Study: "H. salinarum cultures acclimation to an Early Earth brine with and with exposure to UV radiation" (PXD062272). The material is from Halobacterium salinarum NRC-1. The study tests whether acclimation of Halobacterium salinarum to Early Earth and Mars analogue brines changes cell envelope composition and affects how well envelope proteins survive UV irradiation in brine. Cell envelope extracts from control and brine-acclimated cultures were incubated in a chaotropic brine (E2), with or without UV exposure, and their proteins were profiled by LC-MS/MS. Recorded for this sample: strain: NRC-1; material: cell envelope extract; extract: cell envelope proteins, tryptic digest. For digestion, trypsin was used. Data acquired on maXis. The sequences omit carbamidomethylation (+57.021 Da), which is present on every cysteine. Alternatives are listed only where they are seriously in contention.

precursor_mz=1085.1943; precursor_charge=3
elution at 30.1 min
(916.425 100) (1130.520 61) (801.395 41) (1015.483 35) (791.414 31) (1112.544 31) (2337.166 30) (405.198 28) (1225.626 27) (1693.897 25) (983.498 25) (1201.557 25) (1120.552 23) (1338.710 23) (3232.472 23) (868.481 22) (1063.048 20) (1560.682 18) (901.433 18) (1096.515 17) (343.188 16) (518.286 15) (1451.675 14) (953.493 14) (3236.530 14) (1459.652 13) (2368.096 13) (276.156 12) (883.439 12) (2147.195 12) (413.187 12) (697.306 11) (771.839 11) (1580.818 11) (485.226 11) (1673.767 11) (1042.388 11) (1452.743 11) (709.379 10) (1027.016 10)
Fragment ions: 276.16: y2 +EK; 405.20: y3 +E; 518.29: y4 +L; 801.40: y7 +PAD; 916.43: y8 +D; 1015.48: y9 +V; 1130.52: y10 +D; 1201.56: y11 +A; 1459.65: y13 +EE; 1560.68: y14 +T; 1673.77: y15 +I; 901.43: y16^2+ +Q; 868.48: b8; 983.50: b9 +D; 1112.54: b10 +E; 1225.63: b11 +I; 1338.71: b12 +L; 1452.74: b13 +N; 1580.82: b14 +Q; 1693.90: b15 +I; 771.84: y14-H2O^2+; 2368.10: y21-H2O
Leading candidate: ELIGLDNIDEILNQITEEADVDPADLEEK
Chance of being right: 0.99
Modified residues: none; Molecular formula: C139H225N33O56; Bonds covered: 17 of 28; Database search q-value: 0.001; From protein: Bifunctional short chain isoprenyl diphosphate synthase (ids, Q9HSA8); Observed mass: 3252.561 Da; Order taken from the database: E1-I8, P23-D25, E28-K29